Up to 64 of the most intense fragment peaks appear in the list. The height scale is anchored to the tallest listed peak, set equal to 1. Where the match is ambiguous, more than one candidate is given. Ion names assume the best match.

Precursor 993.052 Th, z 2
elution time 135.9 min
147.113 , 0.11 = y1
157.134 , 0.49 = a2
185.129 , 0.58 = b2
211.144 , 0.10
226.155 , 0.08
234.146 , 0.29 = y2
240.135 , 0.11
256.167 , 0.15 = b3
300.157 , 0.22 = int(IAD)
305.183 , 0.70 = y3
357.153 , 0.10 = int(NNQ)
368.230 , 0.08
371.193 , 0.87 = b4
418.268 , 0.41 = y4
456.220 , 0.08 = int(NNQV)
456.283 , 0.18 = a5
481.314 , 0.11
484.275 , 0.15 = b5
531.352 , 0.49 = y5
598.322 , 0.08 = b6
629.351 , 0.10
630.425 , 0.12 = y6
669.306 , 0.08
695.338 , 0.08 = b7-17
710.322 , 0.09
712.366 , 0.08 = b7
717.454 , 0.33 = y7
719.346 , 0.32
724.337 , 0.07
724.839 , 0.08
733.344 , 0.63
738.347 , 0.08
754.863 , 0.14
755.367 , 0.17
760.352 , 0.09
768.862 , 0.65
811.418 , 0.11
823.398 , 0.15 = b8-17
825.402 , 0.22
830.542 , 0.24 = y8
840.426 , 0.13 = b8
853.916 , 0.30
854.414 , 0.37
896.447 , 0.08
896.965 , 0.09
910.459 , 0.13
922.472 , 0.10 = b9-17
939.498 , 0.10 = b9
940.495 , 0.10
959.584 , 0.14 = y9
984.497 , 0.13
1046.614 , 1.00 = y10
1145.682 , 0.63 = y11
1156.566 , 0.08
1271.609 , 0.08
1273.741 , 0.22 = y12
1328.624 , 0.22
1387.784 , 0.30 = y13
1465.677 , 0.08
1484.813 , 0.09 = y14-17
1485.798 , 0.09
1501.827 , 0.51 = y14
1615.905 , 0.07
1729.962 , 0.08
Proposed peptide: AIADINNQVSELSVLIASK 99%
Mods: none | Calculated monoisotopic mass: 1984.0841 Da | Explained intensity: 64% | Protein match: ATP synthase subunit b (atpF, Q99SF1) | Taxon: Staphylococcus aureus | Observed mass: 1984.089 Da | Stretches of unproven order: A1-I2
Likely co-fragmented peptide: KPAALNMDVTDDGHAIGLF/2 at m/z 993.00, with 226.16: b2; 368.23: b4; 481.31: b5; 940.50: b9; 1156.57: b11; 1328.62: b13; 1465.68: b14

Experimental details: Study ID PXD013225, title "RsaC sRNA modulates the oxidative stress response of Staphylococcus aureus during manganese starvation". Sample from Staphylococcus aureus. The sample: material: cytoplasmic proteins; method: label-free nanoLC-MS/MS. Protease: trypsin.